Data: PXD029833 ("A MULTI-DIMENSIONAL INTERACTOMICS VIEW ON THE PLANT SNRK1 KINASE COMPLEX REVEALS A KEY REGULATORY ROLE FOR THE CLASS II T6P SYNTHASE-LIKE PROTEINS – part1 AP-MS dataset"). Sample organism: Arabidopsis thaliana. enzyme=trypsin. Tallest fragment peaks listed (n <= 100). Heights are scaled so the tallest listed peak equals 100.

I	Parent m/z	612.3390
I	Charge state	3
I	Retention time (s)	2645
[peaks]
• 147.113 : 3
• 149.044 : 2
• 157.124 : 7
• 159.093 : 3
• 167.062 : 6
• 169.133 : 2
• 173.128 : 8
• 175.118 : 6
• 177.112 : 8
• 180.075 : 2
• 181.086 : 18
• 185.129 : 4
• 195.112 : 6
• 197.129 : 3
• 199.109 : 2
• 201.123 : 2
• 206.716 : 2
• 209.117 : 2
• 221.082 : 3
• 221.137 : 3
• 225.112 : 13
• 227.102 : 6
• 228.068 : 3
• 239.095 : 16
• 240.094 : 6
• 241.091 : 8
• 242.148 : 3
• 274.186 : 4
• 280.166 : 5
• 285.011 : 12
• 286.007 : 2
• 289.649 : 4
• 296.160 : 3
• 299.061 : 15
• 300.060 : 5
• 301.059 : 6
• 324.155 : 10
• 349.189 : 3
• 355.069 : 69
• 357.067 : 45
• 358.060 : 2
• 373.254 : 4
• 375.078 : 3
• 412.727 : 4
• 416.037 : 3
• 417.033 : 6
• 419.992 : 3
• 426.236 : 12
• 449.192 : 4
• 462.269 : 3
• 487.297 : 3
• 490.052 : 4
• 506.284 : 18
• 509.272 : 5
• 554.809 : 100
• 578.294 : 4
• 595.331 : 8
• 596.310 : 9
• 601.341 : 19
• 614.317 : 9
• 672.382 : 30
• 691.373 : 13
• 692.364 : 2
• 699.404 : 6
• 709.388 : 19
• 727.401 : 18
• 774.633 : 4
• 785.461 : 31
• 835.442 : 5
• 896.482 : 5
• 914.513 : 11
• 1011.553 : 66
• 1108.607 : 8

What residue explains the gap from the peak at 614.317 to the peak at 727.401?
They sit 113.084 apart, and that matches leucine or isoleucine (L/I) (residue mass 113.084).

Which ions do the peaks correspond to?
175.12	y1
274.19	y2
373.25	y3
487.30	y4
601.34	y5
672.38	y6
785.46	y7
914.51	y8
1011.55	y9
506.28	y9^2
1108.61	y10
554.81	y10^2
426.24	b4
614.32	b6
727.40	b7
896.48	y8-H2O
280.17	b3-H2O
509.27	b5-H2O
596.31	b6-H2O
709.39	b7-H2O
699.40	a7
173.13	int(SL-CO)
185.13	int(LA)
195.11	int(PP)
199.11	int(PE-CO)
201.12	int(SL)
227.10	int(PE)
242.15	int(LQ)
324.16	int(PPE)

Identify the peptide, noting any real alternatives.
PSLQTSLPPELANNVVR
Assignment confidence: near certain, 99%
Not ruled out: none

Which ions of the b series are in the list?
b4, b6 and b7.

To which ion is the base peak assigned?
For m/z 554.809, the assignment is y10^2: the last 10 residues (PPELANNVVR), charge 2+.